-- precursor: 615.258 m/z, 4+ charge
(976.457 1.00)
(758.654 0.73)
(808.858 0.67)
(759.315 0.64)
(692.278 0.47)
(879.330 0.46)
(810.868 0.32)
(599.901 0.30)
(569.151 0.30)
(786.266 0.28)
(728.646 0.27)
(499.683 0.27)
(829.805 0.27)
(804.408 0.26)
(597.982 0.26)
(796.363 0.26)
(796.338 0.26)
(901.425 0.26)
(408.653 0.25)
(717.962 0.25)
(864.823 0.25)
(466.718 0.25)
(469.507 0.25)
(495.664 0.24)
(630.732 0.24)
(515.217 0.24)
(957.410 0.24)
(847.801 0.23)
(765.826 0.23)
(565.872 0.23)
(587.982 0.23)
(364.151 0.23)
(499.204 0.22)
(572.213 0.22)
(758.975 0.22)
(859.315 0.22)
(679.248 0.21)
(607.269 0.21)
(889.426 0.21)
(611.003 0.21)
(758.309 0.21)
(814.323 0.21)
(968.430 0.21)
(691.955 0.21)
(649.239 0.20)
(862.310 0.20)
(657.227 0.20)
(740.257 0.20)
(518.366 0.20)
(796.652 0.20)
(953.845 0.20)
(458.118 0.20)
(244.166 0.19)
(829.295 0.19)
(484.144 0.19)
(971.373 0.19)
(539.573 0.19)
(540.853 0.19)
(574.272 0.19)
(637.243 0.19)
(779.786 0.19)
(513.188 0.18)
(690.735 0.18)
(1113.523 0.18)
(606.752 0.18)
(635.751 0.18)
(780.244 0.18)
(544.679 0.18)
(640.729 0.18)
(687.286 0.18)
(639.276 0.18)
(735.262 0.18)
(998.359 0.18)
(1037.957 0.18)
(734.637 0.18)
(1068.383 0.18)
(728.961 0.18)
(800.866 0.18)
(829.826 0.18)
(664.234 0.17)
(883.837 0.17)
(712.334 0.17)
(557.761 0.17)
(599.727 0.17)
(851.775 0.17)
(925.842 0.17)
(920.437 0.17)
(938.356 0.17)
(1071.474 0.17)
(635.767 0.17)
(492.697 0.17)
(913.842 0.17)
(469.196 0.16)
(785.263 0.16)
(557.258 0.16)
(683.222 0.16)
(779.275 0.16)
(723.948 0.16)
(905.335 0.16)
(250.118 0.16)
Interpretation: GQAQC[Carbamidomethyl]HC[Carbamidomethyl]PENYHGDGMVC[Carbamidomethyl]LPK (very strong)
Mods: carbamidomethylation on C5, carbamidomethylation on C7 and carbamidomethylation on C18 | Matched intensity: 20% | Bonds covered: 11 of 20 | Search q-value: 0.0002 | Protein's organism: Homo sapiens | Neutral mass: 2457.003 Da
Labelled peaks: {"y2": 244.17, "y14^3+": 539.57, "y10^2+": 557.26, "y10^2+ isotope": 557.76, "prec-NH3^4+": 611.00, "y17^3+": 691.96, "y18^3+": 734.64, "y19^3+": 758.31, "y7": 804.41, "y14^2+": 808.86, "b15-NH3^2+": 847.80, "y8-H2O": 901.43, "y16^2+": 957.41, "b17^2+": 971.37, "y9": 976.46, "b9": 1068.38, "y10": 1113.52}

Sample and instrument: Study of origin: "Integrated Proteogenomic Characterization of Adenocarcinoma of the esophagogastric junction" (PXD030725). Source species: Homo sapiens. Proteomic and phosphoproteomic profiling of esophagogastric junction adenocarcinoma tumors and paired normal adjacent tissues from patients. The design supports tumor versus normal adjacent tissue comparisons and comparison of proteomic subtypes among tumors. The sample: material: esophagogastric junction tissue. The protease used was trypsin. What were the spectra measured on? autoflex.